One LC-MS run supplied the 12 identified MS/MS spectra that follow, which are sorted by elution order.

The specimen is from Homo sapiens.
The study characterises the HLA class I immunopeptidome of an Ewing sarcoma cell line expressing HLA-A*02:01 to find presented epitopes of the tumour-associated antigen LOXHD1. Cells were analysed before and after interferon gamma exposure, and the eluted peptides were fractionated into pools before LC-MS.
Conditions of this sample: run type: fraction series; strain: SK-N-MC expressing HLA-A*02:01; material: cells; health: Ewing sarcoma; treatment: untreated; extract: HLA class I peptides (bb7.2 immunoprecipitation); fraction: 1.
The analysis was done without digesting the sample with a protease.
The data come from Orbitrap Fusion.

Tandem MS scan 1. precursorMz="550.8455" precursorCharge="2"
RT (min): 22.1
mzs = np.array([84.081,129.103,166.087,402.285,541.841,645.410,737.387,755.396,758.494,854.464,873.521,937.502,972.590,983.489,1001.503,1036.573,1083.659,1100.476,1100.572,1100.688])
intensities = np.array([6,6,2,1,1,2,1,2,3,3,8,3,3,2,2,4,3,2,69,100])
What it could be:
1. KVDIKDRKV (prob. 0.90)
Mods: none | Molecular formula: C48H89N15O14 | Monoisotopic mass: 1099.6713 Da | Mass error: +4.6 ppm | From protein: GTP-binding nuclear protein Ran (RAN, P62826) | Location: 123-131 | Neutral mass: 1099.676 Da
Peak labels: 84.081 (immonium K-NH3) | 402.285 (y3) | 541.841 (p-H2O++) | 645.410 (y5) | 758.494 (y6) | 873.521 (y7) | 972.590 (y8) | 1100.688 (p)

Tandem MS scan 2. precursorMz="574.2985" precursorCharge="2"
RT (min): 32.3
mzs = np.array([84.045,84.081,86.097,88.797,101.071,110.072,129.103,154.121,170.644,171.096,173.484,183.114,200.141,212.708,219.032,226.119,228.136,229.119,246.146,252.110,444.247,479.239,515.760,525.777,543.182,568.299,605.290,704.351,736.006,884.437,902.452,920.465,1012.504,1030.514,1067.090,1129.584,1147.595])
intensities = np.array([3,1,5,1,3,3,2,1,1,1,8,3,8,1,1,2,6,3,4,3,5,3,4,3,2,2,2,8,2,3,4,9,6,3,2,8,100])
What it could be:
1. NLGGHPQPTQV (prob. 0.99)
Mods: none | Molecular formula: C49H78N16O16 | Monoisotopic mass: 1146.5782 Da | Mass error: +3.7 ppm | From protein: Host cell factor 1 (HCFC1, P51610) | Location: 1036-1046 | Neutral mass: 1146.582 Da
Peak labels: 84.045 (immonium Q-NH3) | 86.097 (immonium L/I) | 101.071 (immonium Q) | 110.072 (immonium H) | 200.141 (a2) | 228.136 (b2) | 229.119 (y2-NH3) | 246.146 (y2) | 252.110 (int. GGH) | 444.247 (y4) | 479.239 (b5) | 515.760 (b10++) | 704.351 (b7) | 884.437 (b9-H2O) | 902.452 (b9) | 920.465 (y9) | 1012.504 (b10-H2O) | 1030.514 (b10) | 1147.595 (p)

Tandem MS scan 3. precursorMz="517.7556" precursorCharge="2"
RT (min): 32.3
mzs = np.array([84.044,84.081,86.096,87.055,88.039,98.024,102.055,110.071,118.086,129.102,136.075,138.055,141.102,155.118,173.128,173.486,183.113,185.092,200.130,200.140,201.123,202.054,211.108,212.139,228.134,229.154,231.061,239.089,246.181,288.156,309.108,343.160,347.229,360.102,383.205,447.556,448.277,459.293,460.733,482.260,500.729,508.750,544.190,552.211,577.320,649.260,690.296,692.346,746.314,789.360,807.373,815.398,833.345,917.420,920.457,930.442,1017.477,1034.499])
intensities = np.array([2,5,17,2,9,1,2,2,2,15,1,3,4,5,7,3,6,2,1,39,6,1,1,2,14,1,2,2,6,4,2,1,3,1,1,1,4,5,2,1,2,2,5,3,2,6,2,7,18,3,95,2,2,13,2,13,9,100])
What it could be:
1. NIDDETTKV (prob. 0.99)
Mods: none | Molecular formula: C42H71N11O19 | Monoisotopic mass: 1033.4928 Da | Mass error: +3.7 ppm | From protein: Meiosis-specific with OB domain-containing protein (MEIOB, Q8N635) | Location: 332-340 | Neutral mass: 1033.497 Da
Peak labels: 84.044 (immonium E-H2O) | 84.081 (immonium K-NH3) | 86.096 (immonium L/I) | 87.055 (a1) | 88.039 (immonium D) | 102.055 (immonium E) | 118.086 (y1) | 200.140 (a2) | 211.108 (b2-NH3) | 228.134 (b2) | 229.154 (y2-NH3) | 231.061 (int. DD) | 246.181 (y2) | 343.160 (b3) | 347.229 (y3) | 360.102 (int. DDE) | 448.277 (y4) | 460.733 (y8++) | 508.750 (p-H2O++) | 577.320 (y5) | 692.346 (y6) | 789.360 (y7-H2O) | 807.373 (y7) | 917.420 (b8) | 920.457 (y8) | 1034.499 (p)

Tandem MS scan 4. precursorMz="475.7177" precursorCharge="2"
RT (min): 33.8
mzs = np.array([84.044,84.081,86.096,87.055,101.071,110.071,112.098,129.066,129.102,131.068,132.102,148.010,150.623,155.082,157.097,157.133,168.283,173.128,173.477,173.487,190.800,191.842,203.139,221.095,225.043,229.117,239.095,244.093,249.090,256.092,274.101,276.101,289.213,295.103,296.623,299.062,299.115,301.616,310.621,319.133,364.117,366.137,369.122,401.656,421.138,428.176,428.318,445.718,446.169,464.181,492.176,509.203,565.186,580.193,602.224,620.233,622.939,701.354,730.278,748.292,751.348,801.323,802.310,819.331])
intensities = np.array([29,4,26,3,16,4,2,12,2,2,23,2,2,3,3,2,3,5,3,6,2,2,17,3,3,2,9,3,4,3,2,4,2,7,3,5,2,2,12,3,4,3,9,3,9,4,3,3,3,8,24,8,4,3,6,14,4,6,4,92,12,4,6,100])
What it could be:
1. M(+15.99)TDGAQQAL (prob. 0.99)
Mods: oxidation on M1 | Molecular formula: C37H63N11O16S | Monoisotopic mass: 949.4175 Da | Mass error: +3.5 ppm | From protein: Replication factor C subunit 2 (RFC2, P35250) | Location: 146-154 | Neutral mass: 949.421 Da
Peak labels: 84.044 (immonium Q-NH3) | 86.096 (immonium L/I) | 101.071 (immonium Q) | 129.066 (int. GA) | 132.102 (y1) | 203.139 (y2) | 221.095 (a2) | 244.093 (int. DGA) | 249.090 (b2) | 256.092 (int. TDG-H2O) | 274.101 (int. TDG) | 364.117 (b3) | 421.138 (b4) | 428.176 (b5-CH4SO) | 464.181 (a5) | 492.176 (b5) | 602.224 (b6-H2O) | 620.233 (b6) | 730.278 (b7-H2O) | 748.292 (b7) | 801.323 (b8-H2O) | 802.310 (b8-NH3) | 819.331 (b8)

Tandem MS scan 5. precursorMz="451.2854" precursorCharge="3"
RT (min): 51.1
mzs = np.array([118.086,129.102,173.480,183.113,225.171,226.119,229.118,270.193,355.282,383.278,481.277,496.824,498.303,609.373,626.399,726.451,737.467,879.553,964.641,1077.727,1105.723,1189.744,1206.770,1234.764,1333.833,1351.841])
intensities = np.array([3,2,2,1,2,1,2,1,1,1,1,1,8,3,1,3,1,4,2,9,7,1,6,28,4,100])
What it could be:
1. RIIDKPRIIEV (prob. 0.99)
Mods: none | Molecular formula: C61H110N18O16 | Monoisotopic mass: 1350.8347 Da | Mass error: -0.3 ppm | From protein: Selenide, water dikinase 1 (SEPHS1, P49903) | Location: 365-375 | Neutral mass: 1350.834 Da
Peak labels: 118.086 (y1) | 229.118 (y2-H2O) | 270.193 (b2) | 355.282 (a3) | 383.278 (b3) | 481.277 (b4-NH3) | 496.824 (b8++) | 498.303 (b4) | 609.373 (b5-NH3) | 626.399 (b5) | 726.451 (y6) | 879.553 (b7) | 1077.727 (a9) | 1105.723 (b9) | 1206.770 (a10) | 1234.764 (b10) | 1351.841 (p)

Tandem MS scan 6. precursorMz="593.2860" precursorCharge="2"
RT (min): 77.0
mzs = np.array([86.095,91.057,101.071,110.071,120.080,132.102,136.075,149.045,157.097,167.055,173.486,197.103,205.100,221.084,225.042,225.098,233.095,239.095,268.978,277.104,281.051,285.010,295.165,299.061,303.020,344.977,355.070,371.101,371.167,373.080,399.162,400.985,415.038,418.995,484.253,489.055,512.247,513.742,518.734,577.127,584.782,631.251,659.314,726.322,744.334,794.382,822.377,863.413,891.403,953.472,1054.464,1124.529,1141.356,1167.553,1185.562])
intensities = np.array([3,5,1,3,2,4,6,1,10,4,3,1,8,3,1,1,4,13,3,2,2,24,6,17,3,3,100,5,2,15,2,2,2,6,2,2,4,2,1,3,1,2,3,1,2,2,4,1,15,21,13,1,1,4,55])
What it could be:
1. TMSSSHLFYL (prob. 0.99)
Mods: none | Molecular formula: C54H80N12O16S | Monoisotopic mass: 1184.5536 Da | Mass error: +3.2 ppm | From protein: Insulin-like growth factor 1 (IGF1, P05019) | Location: 26-35 | Neutral mass: 1184.557 Da
Peak labels: 86.095 (immonium L/I) | 110.071 (immonium H) | 120.080 (immonium F) | 132.102 (y1) | 136.075 (immonium Y) | 205.100 (a2) | 233.095 (b2) | 295.165 (y2) | 399.162 (int. SSSH) | 518.734 (b9-H2O++) | 631.251 (b6) | 726.322 (b7-H2O) | 744.334 (b7) | 863.413 (a8) | 891.403 (b8) | 953.472 (y8) | 1054.464 (b9) | 1185.562 (p)

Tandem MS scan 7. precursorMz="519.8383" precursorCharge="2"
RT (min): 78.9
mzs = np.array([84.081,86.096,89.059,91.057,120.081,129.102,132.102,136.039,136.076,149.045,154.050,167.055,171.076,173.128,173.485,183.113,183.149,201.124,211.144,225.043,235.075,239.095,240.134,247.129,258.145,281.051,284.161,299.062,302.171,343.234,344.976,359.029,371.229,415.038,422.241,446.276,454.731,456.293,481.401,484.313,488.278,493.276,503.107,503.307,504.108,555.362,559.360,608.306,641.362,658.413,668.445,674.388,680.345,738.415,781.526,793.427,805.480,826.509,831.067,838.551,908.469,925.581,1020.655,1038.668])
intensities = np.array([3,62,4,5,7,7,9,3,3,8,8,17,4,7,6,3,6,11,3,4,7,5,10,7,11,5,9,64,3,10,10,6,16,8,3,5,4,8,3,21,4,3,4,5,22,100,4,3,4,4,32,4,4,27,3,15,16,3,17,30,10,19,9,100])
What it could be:
1. LSGLLPIARV (prob. 0.99)
Mods: none | Molecular formula: C48H87N13O12 | Monoisotopic mass: 1037.6597 Da | Mass error: +2.2 ppm | From protein: Low-density lipoprotein receptor-related protein 1B (LRP1B, Q9NZR2) | Location: 11-20 | Neutral mass: 1037.662 Da
Peak labels: 86.096 (immonium L/I) | 173.128 (a2) | 183.113 (b2-H2O) | 201.124 (b2) | 240.134 (b3-H2O) | 258.145 (b3) | 343.234 (a4) | 371.229 (b4) | 484.313 (b5) | 555.362 (y5) | 668.445 (y6) | 781.526 (y7) | 838.551 (y8) | 925.581 (y9) | 1038.668 (p)
Likely also present: SM(+15.99)FGKLIDL (2+, m/z 520.28): 132.102 (y1) | 235.075 (b2) | 247.129 (y2) | 658.413 (y6) | 680.345 (b6) | 793.427 (b7) | 805.480 (y7)

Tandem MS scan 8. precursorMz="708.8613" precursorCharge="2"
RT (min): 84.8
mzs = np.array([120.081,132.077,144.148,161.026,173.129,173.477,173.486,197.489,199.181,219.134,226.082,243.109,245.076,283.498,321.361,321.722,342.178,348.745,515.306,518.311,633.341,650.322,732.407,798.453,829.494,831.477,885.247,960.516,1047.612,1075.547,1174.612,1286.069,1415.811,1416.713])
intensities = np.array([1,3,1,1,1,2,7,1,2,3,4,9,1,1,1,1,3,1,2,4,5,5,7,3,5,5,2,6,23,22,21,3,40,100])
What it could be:
1. NQVDEVVDIMRV (prob. 0.99)
Mods: none | Molecular formula: C59H101N17O21S | Monoisotopic mass: 1415.7079 Da | Mass error: +0.1 ppm | From protein: Vesicle-associated membrane protein 3 (VAMP3, Q15836) | Location: 20-31 | Neutral mass: 1415.708 Da
Peak labels: 226.082 (b2-NH3) | 243.109 (b2) | 342.178 (b3) | 518.311 (y4) | 633.341 (y5) | 650.322 (b11++) | 732.407 (y6) | 831.477 (y7) | 960.516 (y8) | 1075.547 (y9) | 1174.612 (y10) | 1416.713 (p)

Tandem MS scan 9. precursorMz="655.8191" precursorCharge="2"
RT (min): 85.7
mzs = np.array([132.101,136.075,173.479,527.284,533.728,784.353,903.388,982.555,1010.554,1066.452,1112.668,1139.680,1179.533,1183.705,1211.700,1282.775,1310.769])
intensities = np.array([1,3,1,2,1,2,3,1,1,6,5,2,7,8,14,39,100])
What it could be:
1. ALQDVNDM(+15.99)YLL (prob. 0.90)
Mods: oxidation on M8 | Molecular formula: C57H91N13O20S | Monoisotopic mass: 1309.6224 Da | Mass error: +0.9 ppm | From protein: Protein MTSS 2 (MTSS2, Q765P7) | Location: 167-177 | Neutral mass: 1309.624 Da
Peak labels: 132.101 (y1) | 136.075 (immonium Y) | 527.284 (b5) | 784.353 (y6) | 903.388 (b8) | 1066.452 (b9) | 1179.533 (b10)

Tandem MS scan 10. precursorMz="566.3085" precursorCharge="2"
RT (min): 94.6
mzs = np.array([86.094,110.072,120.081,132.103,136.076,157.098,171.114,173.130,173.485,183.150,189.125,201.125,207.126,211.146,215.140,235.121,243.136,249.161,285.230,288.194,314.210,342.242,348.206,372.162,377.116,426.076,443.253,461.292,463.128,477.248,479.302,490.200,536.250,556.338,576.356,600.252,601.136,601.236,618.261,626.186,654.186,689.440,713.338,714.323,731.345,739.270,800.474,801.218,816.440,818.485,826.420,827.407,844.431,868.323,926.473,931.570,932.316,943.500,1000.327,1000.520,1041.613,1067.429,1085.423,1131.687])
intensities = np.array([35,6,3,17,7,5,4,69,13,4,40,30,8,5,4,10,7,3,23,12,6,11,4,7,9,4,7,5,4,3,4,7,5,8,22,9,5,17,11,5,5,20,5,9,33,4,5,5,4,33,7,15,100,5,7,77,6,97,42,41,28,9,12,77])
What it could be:
1. QLM(+15.99)NDLLVGI (prob. 0.99)
Mods: oxidation on M3 | Molecular formula: C49H86N12O16S | Monoisotopic mass: 1130.6005 Da | Mass error: +1.7 ppm | From protein: tRNA (32-2'-O)-methyltransferase regulator THADA (THADA, Q6YHU6) | Location: 189-198 | Neutral mass: 1130.602 Da
Peak labels: 132.103 (y1) | 157.098 (int. VG) | 171.114 (y2-H2O) | 189.125 (y2) | 288.194 (y3) | 372.162 (b3-NH3) | 377.116 (int. M(+15.99)ND) | 490.200 (int. LM(+15.99)ND) | 600.252 (b5-H2O) | 601.236 (b5-NH3) | 618.261 (b5) | 713.338 (b6-H2O) | 714.323 (b6-NH3) | 731.345 (b6) | 816.440 (a7) | 826.420 (b7-H2O) | 827.407 (b7-NH3) | 844.431 (b7) | 926.473 (b8-NH3) | 943.500 (b8) | 1000.520 (b9)
Likely also present: SLLELPHPLL (2+, m/z 566.34): 201.125 (b2) | 314.210 (b3) | 342.242 (y3) | 443.253 (b4) | 479.302 (y4) | 556.338 (b5) | 576.356 (y5) | 689.440 (y6) | 818.485 (y7) | 931.570 (y8)

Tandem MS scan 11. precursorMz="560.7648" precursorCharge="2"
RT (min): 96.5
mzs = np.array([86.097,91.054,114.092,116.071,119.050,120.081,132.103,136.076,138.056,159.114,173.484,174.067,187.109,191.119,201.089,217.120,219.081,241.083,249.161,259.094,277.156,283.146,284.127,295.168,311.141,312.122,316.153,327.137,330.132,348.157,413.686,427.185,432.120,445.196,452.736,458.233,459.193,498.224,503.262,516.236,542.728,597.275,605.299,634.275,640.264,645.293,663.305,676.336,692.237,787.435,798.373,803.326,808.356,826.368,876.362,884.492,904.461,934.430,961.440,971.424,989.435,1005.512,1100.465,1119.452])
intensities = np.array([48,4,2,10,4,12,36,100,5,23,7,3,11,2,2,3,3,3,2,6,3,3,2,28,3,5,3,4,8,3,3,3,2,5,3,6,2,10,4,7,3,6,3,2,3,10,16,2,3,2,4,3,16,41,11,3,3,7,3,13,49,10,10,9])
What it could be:
1. SVEEAFYYI (prob. 0.99)
Mods: none | Molecular formula: C54H73N9O17 | Monoisotopic mass: 1119.5124 Da | Mass error: +2.3 ppm | From protein: Alpha-adducin (ADD1, P35611) | Location: 310-318 | Neutral mass: 1119.515 Da
Peak labels: 86.097 (immonium L/I) | 114.092 (y1-H2O) | 120.081 (immonium F) | 132.103 (y1) | 136.076 (immonium Y) | 159.114 (a2) | 187.109 (b2) | 201.089 (int. EA) | 241.083 (int. EE-H2O) | 259.094 (int. EE) | 277.156 (y2-H2O) | 283.146 (int. FY-CO) | 295.168 (y2) | 311.141 (int. FY) | 312.122 (int. EEA-H2O) | 316.153 (b3) | 327.137 (int. YY) | 330.132 (int. EEA) | 348.157 (int. EAF) | 427.185 (b4-H2O) | 445.196 (b4) | 458.233 (y3) | 498.224 (b5-H2O) | 516.236 (b5) | 605.299 (y4) | 645.293 (b6-H2O) | 663.305 (b6) | 676.336 (y5) | 798.373 (a7) | 808.356 (b7-H2O) | 826.368 (b7) | 934.430 (y7) | 961.440 (a8) | 971.424 (b8-H2O) | 989.435 (b8)

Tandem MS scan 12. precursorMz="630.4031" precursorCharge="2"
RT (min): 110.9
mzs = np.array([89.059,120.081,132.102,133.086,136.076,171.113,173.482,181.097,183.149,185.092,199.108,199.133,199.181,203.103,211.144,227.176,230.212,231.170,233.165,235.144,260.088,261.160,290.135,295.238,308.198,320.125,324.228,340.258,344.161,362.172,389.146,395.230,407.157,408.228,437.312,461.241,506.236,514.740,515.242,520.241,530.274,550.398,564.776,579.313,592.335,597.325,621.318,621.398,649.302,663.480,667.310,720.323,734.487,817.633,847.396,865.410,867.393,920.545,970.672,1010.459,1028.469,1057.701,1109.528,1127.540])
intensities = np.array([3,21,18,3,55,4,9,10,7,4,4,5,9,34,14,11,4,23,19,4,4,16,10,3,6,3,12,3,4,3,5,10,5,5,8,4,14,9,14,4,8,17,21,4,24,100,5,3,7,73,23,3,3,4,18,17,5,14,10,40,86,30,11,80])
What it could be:
1. LLLPLLPPLSPS (prob. 0.99)
Mods: none | Molecular formula: C62H106N12O15 | Monoisotopic mass: 1258.7901 Da | Mass error: +1.3 ppm | From protein: Insulin-like growth factor-binding protein-like 1 (IGFBPL1, Q8WX77) | Location: 14-25 | Neutral mass: 1258.792 Da
Peak labels: 185.092 (y2-H2O) | 199.181 (a2) | 203.103 (y2) | 227.176 (b2) | 290.135 (y3) | 308.198 (int. LPP) | 324.228 (int. LLP) | 340.258 (b3) | 395.230 (int. PPLS) | 437.312 (b4) | 550.398 (b5) | 579.313 (y6-H2O) | 597.325 (y6) | 621.398 (p-H2O++) | 663.480 (b6) | 920.545 (y9) | 970.672 (b9) | 1057.701 (b10)